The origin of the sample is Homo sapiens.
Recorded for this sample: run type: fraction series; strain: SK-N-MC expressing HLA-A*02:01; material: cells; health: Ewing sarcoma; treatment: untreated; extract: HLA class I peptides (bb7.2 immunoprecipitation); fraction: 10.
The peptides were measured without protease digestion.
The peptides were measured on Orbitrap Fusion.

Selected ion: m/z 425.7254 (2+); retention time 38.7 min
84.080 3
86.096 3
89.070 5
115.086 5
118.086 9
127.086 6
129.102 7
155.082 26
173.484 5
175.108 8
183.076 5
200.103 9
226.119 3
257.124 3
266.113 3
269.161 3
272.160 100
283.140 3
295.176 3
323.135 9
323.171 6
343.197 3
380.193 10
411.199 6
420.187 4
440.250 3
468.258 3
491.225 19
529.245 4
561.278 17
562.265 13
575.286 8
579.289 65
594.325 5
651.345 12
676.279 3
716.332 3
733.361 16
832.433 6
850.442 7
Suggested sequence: AQGPGPAPGV
Probability: 99%
PTMs: none; Molecular formula: C37H59N11O12; Calculated monoisotopic mass: 849.4345 Da; Precursor mass error: +2.1 ppm; Matched intensity: 80%; Bond coverage: 7 of 9; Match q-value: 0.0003; Protein's organism: Homo sapiens; Neutral mass: 849.436 Da; Order taken from the database: A1-Q2, P4-G5
Fragment matches:
118.086 y1 +V
175.108 y2 +G
272.160 y3 +P
343.197 y4 +A
440.250 y5 +P
594.325 y7 +PG
651.345 y8 +G
200.103 b2 +AQ
257.124 b3 +G
411.199 b5 +PG
579.289 b7 +PA
733.361 b9 +PG
183.076 b2-NH3
491.225 b6-NH3
561.278 b7-H2O
562.265 b7-NH3
716.332 b9-NH3
850.442 prec
127.086 internal-GP-CO
155.082 internal-GP
226.119 internal-GPA
283.140 internal-QGP
323.171 internal-PGPA